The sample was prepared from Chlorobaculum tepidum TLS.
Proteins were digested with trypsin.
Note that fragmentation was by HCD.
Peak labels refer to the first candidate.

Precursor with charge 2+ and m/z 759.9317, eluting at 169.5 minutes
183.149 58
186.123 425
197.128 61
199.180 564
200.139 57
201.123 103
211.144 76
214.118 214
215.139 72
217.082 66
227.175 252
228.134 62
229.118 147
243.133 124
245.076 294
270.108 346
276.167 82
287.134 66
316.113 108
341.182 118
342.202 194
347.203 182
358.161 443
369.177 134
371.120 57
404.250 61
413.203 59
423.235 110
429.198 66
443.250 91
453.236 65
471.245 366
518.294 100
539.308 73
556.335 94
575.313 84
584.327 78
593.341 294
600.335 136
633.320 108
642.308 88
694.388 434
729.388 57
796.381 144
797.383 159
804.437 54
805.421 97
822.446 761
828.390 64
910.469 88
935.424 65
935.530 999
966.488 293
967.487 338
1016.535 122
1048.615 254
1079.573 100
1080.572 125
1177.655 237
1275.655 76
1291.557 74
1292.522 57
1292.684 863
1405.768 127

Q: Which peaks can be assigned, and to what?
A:
276.167	y2+
423.235	y3+
593.341	y5+
694.388	y6+
822.446	y7+
935.530	y8+
1048.615	y9+
1177.655	y10+
1292.684	y11+
1405.768	y12+
227.175	b2+
342.202	b3+
471.245	b4+
584.327	b5+
804.437	y7-H2O+
805.421	y7-NH3+
1275.655	y11-NH3+
453.236	b4-H2O+
199.180	a2+
443.250	a4+
556.335	a5+
201.123	int LD-CO
215.139	int EL-CO
217.082	int DE-CO
229.118	int LD
243.133	int EL
245.076	int DE
287.134	int QTG
358.161	int LDE

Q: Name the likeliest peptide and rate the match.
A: ILDELLQTGLFTR [confident, 99%]

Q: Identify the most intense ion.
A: That's y8+ at m/z 935.530, in other words the last 8 residues (LQTGLFTR), charge 1+.

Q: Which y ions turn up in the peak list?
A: y2, y3, y5, y6, y7, y8, y9, y10, y11 and y12.